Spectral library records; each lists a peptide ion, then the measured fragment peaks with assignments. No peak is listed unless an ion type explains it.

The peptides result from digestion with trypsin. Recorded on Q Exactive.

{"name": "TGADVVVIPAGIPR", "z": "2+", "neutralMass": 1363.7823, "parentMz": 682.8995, "msms": [[159.077,34,"b2"],[171.149,10,"int(VV-28)"],[175.119,10,"y1"],[199.145,12,"int(VV)"],[226.118,12,"int(PAG)"],[230.114,20,"b3"],[244.093,16,"int(GAD)"],[255.145,23,"y2-17"],[272.172,19,"y2"],[327.130,16,"b4-18"],[339.203,16,"int(IPAG)"],[345.140,61,"b4"],[416.214,21,"a5"],[426.198,20,"b5-18"],[444.209,29,"b5"],[543.278,16,"b6"],[610.367,100,"y6"],[723.451,49,"y7"],[822.520,92,"y8"],[921.588,82,"y9"],[1020.658,14,"y10"]]}
Probability correct: 0.99

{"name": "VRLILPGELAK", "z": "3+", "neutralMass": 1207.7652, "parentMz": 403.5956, "msms": [[120.081,15,"b2-17(2+)"],[129.102,41,"y1-18"],[130.086,15,"y1-17"],[147.113,18,"y1"],[155.081,19,"int(PG)"],[201.124,8,"y2-17"],[218.150,17,"y2"],[239.150,32,"b2-17"],[256.177,35,"b2"],[284.124,60,"int(PGE)"],[300.154,15,"int(GEL)"],[307.679,24,"y6(2+)"],[331.234,14,"y3"],[341.266,15,"a3"],[352.235,8,"b3-17"],[369.261,46,"b3"],[397.208,26,"int(LPGE)"],[454.350,64,"a4"],[468.244,10,"int(PGELA)"],[482.345,100,"b4"],[517.298,28,"y5"],[567.435,29,"a5"],[595.433,21,"b5"],[614.350,52,"y6"]]}
Probability correct: 0.99